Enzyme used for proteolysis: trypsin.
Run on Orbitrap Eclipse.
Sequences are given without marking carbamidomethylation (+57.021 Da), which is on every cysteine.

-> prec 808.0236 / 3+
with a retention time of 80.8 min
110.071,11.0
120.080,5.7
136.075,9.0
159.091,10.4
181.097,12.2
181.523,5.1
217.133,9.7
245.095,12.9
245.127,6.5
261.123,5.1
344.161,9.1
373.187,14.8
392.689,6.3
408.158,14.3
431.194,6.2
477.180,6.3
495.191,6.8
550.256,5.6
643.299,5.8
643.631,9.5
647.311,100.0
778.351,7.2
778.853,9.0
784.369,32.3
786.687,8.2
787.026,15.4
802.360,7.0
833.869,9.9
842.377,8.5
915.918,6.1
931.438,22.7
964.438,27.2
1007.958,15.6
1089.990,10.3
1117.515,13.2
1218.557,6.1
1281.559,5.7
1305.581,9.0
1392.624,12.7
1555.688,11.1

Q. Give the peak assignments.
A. y5 550.256 | y6 647.311 | y7 784.369 | y7(2+) 392.689 | y8 931.438 | y9 1117.515 | y10 1218.557 | y12 1392.624 | y13 1555.688 | y13(2+) 778.351 | y14(2+) 842.377 | y15(2+) 915.918 | y16(2+) 964.438 | y17(2+) 1007.958 | b2 245.095 | b3 408.158 | b4 495.191 | y2-17 245.127 | y14-17(2+) 833.869 | b2-64 181.097 | b3-64 344.161 | b4-64 431.194 | b4-18 477.180 | precursor-64(3+) 786.687 | int PY 261.123 | int PFQ 373.187 | imm(H) 110.071 | imm(F) 120.080 | imm(Y) 136.075 | imm(W) 159.091 | y13(2+) iso1 778.853 | precursor-64(3+) iso1 787.026

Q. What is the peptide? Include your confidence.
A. {"M[+15.9949]PYSPFQYSSTWFHPSSNSR": "99%"}